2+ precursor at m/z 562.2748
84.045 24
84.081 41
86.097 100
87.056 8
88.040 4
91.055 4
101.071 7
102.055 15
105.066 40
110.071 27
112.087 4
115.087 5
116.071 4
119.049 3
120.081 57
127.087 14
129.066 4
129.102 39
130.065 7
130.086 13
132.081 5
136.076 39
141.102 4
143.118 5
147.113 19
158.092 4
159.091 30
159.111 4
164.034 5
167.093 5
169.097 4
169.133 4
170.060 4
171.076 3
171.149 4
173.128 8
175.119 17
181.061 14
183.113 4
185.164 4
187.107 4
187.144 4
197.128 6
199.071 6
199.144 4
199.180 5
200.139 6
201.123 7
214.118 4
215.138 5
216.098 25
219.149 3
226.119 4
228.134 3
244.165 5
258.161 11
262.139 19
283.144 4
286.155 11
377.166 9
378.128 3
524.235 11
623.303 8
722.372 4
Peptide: SQWVVFDDK [0.99]
Elemental formula: C52H74N12O16 | Bond coverage: 7 of 8 | Residues whose order the peaks leave open: S1-Q2
Marked peaks: imm Q-NH3 84.05, imm K-NH3 84.08, imm D 88.04, imm Q 101.07, imm F 120.08, y1-H2O+ 129.10, y1-NH3+ 130.09, y1+ 147.11, imm W 159.09, b2-NH3+ 199.07, b2+ 216.10, y2+ 262.14, y3+ 377.17, internal-FDD 378.13, y4+ 524.24, y5+ 623.30, y6+ 722.37

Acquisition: The sample was digested using trypsin. Method used for fragmentation: HCD.